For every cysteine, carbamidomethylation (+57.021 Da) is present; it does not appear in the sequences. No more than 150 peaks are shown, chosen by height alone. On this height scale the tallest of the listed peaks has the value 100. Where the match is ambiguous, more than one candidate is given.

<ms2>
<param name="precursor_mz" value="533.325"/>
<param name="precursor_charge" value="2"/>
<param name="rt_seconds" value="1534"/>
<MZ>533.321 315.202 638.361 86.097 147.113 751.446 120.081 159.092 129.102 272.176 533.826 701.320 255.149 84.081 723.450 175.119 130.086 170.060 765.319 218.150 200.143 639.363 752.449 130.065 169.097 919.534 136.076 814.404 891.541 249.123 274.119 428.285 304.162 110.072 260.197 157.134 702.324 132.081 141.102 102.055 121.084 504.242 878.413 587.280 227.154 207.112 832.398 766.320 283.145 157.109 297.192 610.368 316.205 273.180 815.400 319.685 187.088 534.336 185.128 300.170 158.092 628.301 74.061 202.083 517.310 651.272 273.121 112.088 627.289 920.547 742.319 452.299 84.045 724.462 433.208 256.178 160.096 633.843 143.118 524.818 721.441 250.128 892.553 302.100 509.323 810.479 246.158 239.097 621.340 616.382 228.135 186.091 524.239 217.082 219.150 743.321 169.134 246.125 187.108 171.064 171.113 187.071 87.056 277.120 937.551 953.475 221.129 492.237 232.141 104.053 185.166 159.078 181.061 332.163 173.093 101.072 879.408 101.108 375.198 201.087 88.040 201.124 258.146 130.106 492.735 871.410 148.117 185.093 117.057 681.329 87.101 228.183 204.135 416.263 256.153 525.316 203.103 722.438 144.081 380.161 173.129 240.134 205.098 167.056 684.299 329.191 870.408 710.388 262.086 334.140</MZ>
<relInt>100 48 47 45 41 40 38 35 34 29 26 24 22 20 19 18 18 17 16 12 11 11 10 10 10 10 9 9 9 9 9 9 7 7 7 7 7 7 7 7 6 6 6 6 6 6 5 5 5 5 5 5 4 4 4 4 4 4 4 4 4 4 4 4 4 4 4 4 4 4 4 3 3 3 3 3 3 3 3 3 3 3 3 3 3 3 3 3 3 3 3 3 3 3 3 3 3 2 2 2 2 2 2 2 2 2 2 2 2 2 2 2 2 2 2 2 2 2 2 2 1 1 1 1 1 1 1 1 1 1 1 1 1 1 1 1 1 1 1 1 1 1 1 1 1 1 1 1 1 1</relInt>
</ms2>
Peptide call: RVPVGELPAK - near certain, 99%
Theoretical neutral mass: 1064.6342 Da | Matched intensity: 50% | Order taken from the database: R1-V2, P3-V4
Annotation: 533.321 -> prec 2+; 315.202 -> y3; 638.361 -> b6; 86.097 -> Imm-L/I; 147.113 -> y1; 751.446 -> b7; 129.102 -> y1-H2O; 533.826 -> prec 2+ isotope; 84.081 -> Imm-K-NH3; 723.450 -> a7; 130.086 -> y1-NH3; 218.150 -> y2; 639.363 -> b6 isotope; 752.449 -> b7 isotope; 919.534 -> b9; 891.541 -> a9; 428.285 -> y4; 102.055 -> Imm-E; 297.192 -> y3-H2O; 610.368 -> a6; 316.205 -> y3 isotope; 319.685 -> b6 2+; 112.088 -> Imm-R-NH3; 452.299 -> b4; 84.045 -> Imm-E-H2O; 256.178 -> b2; 524.818 -> prec-NH3 2+; 892.553 -> a9 isotope; 509.323 -> b5; 810.479 -> y8; 246.158 -> b5-H2O 2+; 621.340 -> b6-NH3; 101.108 -> Imm-K; 201.124 -> y2-NH3; 130.106 -> y1-H2O isotope; 148.117 -> y1 isotope; 87.101 -> Imm-L/I isotope; 228.183 -> a2; 525.316 -> prec-NH3 2+ isotope

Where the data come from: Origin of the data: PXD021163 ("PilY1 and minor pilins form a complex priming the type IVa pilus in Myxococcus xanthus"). This sample is of Myxococcus xanthus DK 1622 origin. Sample conditions: strain: DK1622 derivative. Protein digestion was performed with trypsin. Acquisition instrument: Q Exactive.